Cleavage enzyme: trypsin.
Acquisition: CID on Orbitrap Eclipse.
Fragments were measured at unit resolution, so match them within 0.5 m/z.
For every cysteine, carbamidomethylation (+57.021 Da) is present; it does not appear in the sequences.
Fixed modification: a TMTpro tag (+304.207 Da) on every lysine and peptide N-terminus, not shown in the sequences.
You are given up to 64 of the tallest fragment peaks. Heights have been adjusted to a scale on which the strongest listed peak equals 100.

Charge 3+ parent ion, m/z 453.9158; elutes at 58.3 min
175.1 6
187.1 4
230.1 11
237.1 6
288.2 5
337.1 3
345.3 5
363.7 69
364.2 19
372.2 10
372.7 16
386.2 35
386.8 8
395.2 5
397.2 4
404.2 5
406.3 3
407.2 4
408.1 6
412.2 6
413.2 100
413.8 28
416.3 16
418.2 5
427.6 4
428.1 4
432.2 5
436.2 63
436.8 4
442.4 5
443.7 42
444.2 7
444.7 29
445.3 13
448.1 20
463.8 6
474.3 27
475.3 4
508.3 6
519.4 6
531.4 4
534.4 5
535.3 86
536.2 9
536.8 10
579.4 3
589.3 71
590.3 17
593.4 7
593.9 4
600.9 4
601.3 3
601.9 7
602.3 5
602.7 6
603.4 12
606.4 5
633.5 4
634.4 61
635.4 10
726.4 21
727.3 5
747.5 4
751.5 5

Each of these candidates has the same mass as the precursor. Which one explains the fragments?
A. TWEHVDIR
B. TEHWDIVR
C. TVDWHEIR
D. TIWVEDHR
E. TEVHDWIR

Candidate E. b and y ions matched in the spectrum: 5 for A, 6 for B, 6 for C, 5 for D and 14 for E.

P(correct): 0.99
Ion assignments: 175.1 y1+; 288.2 y2+; 363.7 y5++; 386.2 b4++; 406.3 b1+; 413.2 y6++; 443.7 b5++; 448.1 p-H2O+++; 474.3 y3+; 475.3 y3+ isotope; 535.3 b2+; 536.2 b2+ isotope; 536.8 b6++; 589.3 y4+; 590.3 y4+ isotope; 593.4 b7++; 606.4 a3+; 634.4 b3+; 635.4 b3+ isotope; 726.4 y5+; 727.3 y5+ isotope